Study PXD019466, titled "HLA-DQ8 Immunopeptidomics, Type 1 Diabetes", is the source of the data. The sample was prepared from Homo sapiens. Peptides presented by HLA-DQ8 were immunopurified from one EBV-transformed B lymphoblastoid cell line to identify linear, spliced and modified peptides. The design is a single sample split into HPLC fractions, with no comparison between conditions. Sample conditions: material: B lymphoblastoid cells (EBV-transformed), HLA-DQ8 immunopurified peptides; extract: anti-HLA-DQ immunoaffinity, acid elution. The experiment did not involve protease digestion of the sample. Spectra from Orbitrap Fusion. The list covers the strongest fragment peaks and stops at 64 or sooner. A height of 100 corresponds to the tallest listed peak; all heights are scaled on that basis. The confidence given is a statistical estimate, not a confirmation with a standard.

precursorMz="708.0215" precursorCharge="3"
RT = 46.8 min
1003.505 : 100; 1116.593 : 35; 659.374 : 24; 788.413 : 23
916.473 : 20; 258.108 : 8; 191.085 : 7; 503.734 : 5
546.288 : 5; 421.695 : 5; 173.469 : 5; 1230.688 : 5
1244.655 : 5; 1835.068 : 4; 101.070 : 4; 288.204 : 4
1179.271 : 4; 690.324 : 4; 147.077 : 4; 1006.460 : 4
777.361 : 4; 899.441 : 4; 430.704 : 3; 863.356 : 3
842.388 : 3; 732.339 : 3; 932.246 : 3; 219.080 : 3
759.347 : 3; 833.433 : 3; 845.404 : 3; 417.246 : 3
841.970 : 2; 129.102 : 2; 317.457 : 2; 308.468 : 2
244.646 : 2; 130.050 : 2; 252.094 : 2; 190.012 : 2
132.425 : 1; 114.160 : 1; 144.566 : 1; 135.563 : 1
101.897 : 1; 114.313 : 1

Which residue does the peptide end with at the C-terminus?
Arginine (R).

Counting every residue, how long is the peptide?
Residues: 18.

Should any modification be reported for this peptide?
Yes. Reportable: oxidation on M1.

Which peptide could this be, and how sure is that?
M[+15.9949]AQKSQSTQISQELEELR [secure]

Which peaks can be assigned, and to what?
ion	m/z
Imm-Q	101.070
a2+	191.085
b2+	219.080
int QE	258.108
y2+	288.204
y3+	417.246
b8-H2O++	430.704
b9++	503.734
y4+	546.288
y5+	659.374
b6+	690.324
b13++	732.339
b7-H2O+	759.347
b7+	777.361
y6+	788.413
y7-NH3+	899.441
y7+	916.473
y8+	1003.505
b9+	1006.460
y9+	1116.593
y10+	1244.655

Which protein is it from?
Low affinity immunoglobulin epsilon Fc receptor (FCER2, P06734), residues 79 to 96.

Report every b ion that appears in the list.
b2, b6, b7, b9 and b13.

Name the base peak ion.
Identity of m/z 1003.505: y8+ - the last 8 residues (SQELEELR), charge 1+.

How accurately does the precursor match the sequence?
Against the calculated m/z of 708.0197, the error is +2.6 ppm.